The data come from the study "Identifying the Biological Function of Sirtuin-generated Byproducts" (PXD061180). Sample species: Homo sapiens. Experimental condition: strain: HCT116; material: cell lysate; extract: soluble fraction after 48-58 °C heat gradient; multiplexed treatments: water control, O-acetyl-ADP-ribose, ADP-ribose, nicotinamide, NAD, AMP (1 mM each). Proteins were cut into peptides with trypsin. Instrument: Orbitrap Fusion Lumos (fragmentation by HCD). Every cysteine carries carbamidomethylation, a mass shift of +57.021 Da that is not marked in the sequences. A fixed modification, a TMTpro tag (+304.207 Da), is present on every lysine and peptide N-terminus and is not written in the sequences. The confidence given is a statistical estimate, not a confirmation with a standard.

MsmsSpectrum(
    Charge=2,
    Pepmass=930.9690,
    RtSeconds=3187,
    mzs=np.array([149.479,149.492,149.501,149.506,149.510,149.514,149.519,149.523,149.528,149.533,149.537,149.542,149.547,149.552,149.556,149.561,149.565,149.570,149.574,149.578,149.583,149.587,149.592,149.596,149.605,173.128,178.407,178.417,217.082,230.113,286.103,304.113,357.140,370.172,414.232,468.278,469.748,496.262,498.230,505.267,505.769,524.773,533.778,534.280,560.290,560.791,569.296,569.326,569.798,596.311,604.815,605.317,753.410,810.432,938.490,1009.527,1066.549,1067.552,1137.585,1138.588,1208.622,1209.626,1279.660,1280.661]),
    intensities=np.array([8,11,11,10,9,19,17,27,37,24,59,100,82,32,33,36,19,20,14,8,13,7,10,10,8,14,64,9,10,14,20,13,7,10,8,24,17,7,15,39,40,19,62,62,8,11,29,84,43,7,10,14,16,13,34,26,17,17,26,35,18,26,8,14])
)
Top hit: YTPSGQAGAAASESLF
Est. probability: 99%
Competing matches: none close
Modified residues: only the fixed ones
Molecular formula: C76[13C]7H126N18[15N]2O28
Calculated mass: 1859.9226 Da
Error: +0.5 ppm
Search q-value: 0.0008
Protein match: Fructose-bisphosphate aldolase A (ALDOA, P04075)
Position in protein: 343-358
Organism: Homo sapiens
Peptide ends: one end was not made by the enzyme
Peak identities: {"b(1)": 468.28, "b(2)": 569.33, "b(4)": 753.41, "b(5)": 810.43, "b(6)": 938.49, "b(7)": 1009.53, "b(8)": 1066.55, "b(9)": 1137.59, "b(10)": 1208.62, "b(11)": 1279.66, "b(8) isotope": 1067.55, "b(9) isotope": 1138.59, "b(10) isotope": 1209.63}